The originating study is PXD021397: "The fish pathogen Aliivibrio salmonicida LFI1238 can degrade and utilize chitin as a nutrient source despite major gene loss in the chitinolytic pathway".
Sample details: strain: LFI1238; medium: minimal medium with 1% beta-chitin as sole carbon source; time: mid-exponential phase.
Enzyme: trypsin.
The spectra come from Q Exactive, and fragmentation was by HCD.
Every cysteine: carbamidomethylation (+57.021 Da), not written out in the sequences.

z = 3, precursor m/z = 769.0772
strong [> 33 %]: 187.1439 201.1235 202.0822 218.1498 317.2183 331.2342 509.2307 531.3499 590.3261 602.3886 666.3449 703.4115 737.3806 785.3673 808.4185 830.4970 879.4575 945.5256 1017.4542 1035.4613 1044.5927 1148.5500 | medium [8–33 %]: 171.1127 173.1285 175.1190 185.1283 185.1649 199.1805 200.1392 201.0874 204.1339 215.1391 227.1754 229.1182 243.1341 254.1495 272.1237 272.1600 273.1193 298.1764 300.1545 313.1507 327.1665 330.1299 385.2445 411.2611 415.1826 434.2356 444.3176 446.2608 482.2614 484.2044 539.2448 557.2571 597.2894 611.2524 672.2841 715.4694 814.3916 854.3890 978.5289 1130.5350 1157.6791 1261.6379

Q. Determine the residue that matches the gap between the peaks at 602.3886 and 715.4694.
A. For a gap of 113.0808, the match is leucine or isoleucine (L/I), with residue mass 113.0841.

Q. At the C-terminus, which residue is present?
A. Residue: lysine (K).

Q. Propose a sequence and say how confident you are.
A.
1. IPTQTEDYSLLVN[+0.9840]DIASLIAK (high, 98%)

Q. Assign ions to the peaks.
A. [(218.1498, "y2"), (331.2342, "y3"), (444.3176, "y4"), (531.3499, "y5"), (602.3886, "y6"), (715.4694, "y7"), (830.4970, "y8"), (945.5256, "y9"), (1044.5927, "y10"), (1157.6791, "y11"), (785.3673, "b7"), (1035.4613, "b9"), (1148.5500, "b10"), (1261.6379, "b11"), (200.1392, "y2-H2O"), (201.1235, "y2-NH3"), (1017.4542, "b9-H2O"), (1130.5350, "b10-H2O"), (254.1495, "internal-IAS-H2O"), (272.1600, "internal-IAS"), (300.1545, "internal-DIA"), (327.1665, "internal-PTQ"), (330.1299, "internal-VN[+0.9840]D"), (385.2445, "internal-IASL"), (415.1826, "internal-N[+0.9840]DIA"), (557.2571, "internal-PTQTE"), (672.2841, "internal-PTQTED")]